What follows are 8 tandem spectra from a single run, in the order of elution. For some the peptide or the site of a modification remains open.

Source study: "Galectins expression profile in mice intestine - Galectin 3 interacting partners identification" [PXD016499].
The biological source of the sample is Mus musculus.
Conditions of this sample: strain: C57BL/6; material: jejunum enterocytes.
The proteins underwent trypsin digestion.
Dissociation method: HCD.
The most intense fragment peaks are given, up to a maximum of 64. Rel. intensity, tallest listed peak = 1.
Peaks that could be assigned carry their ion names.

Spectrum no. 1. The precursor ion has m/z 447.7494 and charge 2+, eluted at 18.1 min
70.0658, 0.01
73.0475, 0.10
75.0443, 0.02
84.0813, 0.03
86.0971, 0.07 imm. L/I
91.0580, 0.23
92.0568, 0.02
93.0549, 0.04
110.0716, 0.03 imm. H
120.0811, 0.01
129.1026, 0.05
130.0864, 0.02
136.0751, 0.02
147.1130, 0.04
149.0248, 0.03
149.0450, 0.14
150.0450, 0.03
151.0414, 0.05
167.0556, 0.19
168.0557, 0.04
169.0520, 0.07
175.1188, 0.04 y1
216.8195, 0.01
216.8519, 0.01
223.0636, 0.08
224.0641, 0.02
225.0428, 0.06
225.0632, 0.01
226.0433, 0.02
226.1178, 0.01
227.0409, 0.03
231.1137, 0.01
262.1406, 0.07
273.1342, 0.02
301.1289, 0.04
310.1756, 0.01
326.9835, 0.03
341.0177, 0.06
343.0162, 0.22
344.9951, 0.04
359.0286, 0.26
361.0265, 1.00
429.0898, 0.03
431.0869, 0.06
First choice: INQNLHR
Match confidence: 0.60

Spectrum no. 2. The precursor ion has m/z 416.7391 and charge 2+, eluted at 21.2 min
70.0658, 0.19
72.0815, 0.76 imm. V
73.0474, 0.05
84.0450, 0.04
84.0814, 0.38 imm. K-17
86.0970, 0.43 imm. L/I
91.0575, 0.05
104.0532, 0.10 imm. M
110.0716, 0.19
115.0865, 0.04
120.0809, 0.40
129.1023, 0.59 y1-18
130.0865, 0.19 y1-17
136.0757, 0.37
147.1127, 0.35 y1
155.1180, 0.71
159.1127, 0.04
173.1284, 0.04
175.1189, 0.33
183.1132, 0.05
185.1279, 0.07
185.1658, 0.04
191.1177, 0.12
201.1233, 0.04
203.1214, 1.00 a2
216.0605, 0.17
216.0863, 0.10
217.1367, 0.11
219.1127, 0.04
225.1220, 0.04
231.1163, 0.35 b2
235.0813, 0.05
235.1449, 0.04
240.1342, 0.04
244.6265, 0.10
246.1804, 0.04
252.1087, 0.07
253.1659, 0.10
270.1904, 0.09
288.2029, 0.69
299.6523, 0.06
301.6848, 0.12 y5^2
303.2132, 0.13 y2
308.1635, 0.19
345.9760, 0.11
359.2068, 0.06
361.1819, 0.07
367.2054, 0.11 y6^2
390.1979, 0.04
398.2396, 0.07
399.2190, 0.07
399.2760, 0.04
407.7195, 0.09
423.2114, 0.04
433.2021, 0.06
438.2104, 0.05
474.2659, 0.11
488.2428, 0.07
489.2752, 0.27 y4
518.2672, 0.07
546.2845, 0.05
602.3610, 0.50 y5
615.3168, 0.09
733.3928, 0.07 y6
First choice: VMLADRK
Match confidence: 0.90
Modifications: none
Calculated monoisotopic mass: 831.4637 Da

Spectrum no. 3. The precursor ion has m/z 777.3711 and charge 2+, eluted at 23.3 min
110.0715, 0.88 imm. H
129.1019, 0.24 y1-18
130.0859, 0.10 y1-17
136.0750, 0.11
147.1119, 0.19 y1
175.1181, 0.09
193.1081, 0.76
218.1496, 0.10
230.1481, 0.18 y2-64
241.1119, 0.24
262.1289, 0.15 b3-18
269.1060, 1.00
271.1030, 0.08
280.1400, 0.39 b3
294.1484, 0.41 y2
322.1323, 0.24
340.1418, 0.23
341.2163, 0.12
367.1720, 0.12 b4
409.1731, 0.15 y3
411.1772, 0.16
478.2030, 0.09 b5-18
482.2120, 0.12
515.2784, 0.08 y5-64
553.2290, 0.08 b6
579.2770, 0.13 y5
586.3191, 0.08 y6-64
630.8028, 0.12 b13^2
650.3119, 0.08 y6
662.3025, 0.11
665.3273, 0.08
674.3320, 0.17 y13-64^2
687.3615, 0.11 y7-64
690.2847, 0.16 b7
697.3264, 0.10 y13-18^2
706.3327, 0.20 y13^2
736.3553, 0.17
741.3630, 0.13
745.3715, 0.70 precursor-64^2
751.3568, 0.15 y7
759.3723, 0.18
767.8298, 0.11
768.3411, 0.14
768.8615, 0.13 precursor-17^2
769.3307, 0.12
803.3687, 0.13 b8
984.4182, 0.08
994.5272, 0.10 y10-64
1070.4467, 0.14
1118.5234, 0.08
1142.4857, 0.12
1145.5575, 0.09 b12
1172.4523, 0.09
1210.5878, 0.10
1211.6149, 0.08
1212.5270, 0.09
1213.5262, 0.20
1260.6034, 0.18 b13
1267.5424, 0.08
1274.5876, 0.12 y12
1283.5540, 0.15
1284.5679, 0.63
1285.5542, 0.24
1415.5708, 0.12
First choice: AAHSEGHITAGLDM(+15.99)K
Match confidence: 0.99
Modifications: oxidation on M14
Calculated monoisotopic mass: 1552.7304 Da
Further peaks fit a co-eluting peptide: HMAAASAEC(+57.02)QNYAK, charge 2, m/z 776.34; its peaks: y2 218.1496, b2 269.1060, b3 340.1418, b4 411.1772, b5 482.2120, y9 1070.4467, y11 1212.5270, y12 1283.5540

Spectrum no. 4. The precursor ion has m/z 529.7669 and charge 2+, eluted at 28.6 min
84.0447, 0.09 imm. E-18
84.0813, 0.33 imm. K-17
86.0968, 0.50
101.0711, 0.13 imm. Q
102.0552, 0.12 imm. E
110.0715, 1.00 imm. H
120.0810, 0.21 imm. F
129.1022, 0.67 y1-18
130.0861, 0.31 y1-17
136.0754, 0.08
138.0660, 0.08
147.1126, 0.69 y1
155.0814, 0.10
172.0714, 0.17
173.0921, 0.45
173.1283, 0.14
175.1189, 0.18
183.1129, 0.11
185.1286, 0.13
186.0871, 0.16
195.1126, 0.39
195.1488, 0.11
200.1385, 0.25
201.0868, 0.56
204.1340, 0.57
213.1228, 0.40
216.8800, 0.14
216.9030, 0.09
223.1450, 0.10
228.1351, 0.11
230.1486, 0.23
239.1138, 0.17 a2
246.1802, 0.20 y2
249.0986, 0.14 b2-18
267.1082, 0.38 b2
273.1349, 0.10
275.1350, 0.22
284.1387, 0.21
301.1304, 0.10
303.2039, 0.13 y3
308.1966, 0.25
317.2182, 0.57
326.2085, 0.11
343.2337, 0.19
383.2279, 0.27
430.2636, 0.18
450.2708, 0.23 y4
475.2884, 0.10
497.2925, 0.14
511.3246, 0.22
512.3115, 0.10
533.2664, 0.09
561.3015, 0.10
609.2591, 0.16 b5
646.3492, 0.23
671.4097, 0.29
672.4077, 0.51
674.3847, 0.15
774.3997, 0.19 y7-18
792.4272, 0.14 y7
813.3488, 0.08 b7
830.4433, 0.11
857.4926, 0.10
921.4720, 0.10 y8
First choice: HEVQDFGVK
Match confidence: 0.99
Modifications: none
Calculated monoisotopic mass: 1057.5193 Da

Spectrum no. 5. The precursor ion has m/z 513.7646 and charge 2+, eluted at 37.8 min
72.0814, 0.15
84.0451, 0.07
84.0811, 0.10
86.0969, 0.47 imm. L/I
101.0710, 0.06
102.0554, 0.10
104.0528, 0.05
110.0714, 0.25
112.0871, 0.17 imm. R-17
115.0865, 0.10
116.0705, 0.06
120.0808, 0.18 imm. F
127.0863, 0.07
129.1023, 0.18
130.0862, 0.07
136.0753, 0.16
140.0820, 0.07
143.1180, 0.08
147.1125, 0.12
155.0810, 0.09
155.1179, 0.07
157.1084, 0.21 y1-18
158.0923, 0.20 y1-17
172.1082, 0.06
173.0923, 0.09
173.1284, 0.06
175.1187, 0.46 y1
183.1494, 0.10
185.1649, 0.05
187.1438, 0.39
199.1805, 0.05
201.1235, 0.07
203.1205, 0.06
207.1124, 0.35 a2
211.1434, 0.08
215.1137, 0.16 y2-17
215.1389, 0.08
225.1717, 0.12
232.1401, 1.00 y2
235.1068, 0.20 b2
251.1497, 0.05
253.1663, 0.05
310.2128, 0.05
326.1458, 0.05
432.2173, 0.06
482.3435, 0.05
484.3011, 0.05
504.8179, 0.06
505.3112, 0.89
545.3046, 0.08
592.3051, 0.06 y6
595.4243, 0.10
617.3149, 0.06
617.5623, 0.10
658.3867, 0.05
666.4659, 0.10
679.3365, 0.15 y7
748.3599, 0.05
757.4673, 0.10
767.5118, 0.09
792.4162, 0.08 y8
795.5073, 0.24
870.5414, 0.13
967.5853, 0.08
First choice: SFLSTTSAGR
Match confidence: 0.99
Modifications: none
Calculated monoisotopic mass: 1025.5142 Da

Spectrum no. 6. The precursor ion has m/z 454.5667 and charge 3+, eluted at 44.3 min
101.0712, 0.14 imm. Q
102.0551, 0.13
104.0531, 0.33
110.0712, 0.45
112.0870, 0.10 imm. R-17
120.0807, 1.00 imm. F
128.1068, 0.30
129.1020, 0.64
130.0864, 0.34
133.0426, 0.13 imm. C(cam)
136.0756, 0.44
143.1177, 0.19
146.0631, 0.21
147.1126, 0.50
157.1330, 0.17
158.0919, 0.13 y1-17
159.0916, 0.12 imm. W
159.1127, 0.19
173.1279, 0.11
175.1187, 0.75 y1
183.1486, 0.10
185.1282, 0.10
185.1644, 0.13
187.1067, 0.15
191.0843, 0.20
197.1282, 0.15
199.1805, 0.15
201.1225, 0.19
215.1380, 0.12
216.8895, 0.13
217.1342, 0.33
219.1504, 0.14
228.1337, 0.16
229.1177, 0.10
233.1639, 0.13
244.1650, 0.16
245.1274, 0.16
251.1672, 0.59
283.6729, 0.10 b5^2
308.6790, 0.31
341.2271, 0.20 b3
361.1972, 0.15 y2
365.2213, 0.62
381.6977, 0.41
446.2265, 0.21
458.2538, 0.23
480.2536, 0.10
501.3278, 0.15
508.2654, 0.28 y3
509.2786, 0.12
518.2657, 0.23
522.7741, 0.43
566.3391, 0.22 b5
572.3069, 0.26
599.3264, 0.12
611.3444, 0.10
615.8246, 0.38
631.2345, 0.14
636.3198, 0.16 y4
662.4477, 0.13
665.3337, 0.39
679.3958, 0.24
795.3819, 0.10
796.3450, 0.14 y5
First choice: LRAPQC(+57.02)QFWR
Match confidence: 0.99
Modifications: carbamidomethylation on C6
Calculated monoisotopic mass: 1360.6823 Da

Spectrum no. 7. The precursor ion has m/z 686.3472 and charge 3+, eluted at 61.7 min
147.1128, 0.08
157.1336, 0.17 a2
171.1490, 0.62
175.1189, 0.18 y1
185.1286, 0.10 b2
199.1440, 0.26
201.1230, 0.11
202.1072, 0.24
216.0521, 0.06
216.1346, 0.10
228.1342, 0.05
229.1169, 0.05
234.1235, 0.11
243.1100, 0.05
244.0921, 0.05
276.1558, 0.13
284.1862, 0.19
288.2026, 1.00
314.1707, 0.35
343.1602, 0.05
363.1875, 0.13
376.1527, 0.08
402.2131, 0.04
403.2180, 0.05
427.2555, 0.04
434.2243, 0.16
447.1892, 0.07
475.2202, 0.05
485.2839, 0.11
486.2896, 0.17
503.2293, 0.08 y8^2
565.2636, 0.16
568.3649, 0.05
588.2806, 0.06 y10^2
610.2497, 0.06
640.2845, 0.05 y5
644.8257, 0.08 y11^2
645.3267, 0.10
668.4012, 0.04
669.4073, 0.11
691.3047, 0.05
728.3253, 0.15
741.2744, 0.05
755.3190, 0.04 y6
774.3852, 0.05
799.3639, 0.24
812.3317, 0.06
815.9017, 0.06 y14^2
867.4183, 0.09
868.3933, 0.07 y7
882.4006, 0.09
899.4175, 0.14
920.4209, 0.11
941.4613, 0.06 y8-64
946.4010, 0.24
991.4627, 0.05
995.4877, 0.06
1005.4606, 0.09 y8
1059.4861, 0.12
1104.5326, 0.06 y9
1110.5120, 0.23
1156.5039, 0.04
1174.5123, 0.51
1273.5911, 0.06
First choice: ALNQDQVIAVHIDNGFM(+15.99)R
Match confidence: 0.90
Modifications: oxidation on M17
Calculated monoisotopic mass: 2056.0160 Da
Further peaks fit a co-eluting peptide: VVDLM(+15.99)AYMASKE, charge 2, m/z 686.83; its peaks: b2 199.1440, y2 276.1558, b3 314.1707, y3 363.1875, b4 427.2555, y4 434.2243, y5 565.2636, b6 645.3267, y6 728.3253, y7 799.3639, y8 946.4010, y9 1059.4861, y10 1174.5123

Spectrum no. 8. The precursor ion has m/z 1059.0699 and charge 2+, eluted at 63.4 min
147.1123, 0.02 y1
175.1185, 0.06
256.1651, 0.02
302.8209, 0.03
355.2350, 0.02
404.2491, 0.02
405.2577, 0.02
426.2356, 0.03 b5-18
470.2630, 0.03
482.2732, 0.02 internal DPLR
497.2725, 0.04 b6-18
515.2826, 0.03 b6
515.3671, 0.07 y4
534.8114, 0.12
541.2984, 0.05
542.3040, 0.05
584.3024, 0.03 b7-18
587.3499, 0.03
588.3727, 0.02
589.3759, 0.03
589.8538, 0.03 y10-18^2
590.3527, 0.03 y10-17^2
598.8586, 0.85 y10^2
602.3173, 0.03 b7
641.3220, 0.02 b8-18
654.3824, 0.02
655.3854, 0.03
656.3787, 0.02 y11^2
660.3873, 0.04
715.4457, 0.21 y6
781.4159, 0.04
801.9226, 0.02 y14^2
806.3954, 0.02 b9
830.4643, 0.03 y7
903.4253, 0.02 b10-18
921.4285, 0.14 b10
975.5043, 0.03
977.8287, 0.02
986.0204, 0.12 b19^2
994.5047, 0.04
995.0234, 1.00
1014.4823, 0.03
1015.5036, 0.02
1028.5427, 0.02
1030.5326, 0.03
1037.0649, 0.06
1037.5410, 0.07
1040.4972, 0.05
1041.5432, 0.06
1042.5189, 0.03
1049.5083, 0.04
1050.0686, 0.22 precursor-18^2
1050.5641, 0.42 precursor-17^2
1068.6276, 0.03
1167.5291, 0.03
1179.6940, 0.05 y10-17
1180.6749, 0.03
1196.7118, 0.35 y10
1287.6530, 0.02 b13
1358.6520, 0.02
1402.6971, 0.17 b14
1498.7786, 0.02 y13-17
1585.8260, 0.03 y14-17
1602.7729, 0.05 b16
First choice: GTITAASGFDPLRDAEVLRK
Match confidence: 0.90
Modifications: none
Calculated monoisotopic mass: 2116.1277 Da